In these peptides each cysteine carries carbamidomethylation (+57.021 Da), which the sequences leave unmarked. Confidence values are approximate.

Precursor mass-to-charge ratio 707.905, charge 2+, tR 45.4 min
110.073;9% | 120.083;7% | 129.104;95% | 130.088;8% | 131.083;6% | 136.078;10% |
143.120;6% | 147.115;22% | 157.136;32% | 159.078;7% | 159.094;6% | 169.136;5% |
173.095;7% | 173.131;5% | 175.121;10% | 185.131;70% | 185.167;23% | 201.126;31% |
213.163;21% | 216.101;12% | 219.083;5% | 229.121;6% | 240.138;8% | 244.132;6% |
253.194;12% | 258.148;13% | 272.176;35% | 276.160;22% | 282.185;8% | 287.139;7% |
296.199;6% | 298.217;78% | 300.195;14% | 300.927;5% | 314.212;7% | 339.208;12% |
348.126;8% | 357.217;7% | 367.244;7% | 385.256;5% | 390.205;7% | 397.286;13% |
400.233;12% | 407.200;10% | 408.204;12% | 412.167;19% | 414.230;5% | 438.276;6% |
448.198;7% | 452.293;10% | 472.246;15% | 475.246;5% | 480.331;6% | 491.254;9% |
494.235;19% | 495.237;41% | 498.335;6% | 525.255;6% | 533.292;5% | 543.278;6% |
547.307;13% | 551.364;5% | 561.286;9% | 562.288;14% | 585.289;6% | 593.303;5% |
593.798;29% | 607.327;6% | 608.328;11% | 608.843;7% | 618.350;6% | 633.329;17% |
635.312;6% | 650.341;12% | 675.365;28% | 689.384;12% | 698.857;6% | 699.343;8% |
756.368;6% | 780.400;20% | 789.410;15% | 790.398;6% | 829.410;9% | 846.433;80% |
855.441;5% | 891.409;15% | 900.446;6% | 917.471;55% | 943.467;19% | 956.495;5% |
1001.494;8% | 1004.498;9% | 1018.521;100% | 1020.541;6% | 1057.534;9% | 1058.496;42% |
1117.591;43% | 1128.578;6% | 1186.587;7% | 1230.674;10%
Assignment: AIIVTAGNGAFQPR [99%]
Modified residues: none; Theoretical neutral mass: 1413.7728 Da; Explained intensity: 48%; Bond coverage: 12 of 13; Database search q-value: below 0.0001; Residues the ladder does not order: A1-I2
Annotation: 120.083 (imm. F) | 157.136 (a2) | 173.095 (int. TA) | 173.131 (int. VT-CO) | 175.121 (y1) | 185.131 (b2) | 185.167 (int. IV-CO) | 201.126 (int. VT) | 213.163 (int. IV) | 272.176 (y2) | 296.199 (int. IVT-H2O) | 298.217 (b3) | 314.212 (int. IVT) | 397.286 (b4) | 400.233 (y3) | 498.335 (b5) | 547.307 (y4) | 551.364 (b6-H2O) | 607.327 (y12-NH3++) | 618.350 (y5) | 675.365 (y6) | 789.410 (y7) | 829.410 (y8-NH3) | 846.433 (y8) | 900.446 (y9-NH3) | 917.471 (y9) | 1001.494 (y10-NH3) | 1018.521 (y10) | 1117.591 (y11) | 1230.674 (y12)
Likely co-fragmented peptide: SAGAATTVYMDISK (2+, m/z 707.86): 147.115 (y1) | 159.078 (b2) | 216.101 (b3) | 287.139 (b4) | 593.303 (y5) | 756.368 (y6) | 855.441 (y7) | 956.495 (y8) | 1057.534 (y9) | 1128.578 (y10)

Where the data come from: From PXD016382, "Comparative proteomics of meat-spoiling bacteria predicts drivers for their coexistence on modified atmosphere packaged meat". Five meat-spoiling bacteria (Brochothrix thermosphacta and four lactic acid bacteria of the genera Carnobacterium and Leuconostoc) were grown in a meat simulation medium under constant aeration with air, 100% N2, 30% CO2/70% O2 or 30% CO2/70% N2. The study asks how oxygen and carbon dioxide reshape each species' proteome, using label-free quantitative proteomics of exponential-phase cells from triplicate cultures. Conditions of this sample: material: bacterial cells; medium: meat simulation medium; time: exponential growth phase. The digesting enzyme was trypsin. The fragmentation method was HCD, and the measurements were made on Q Exactive HF-X.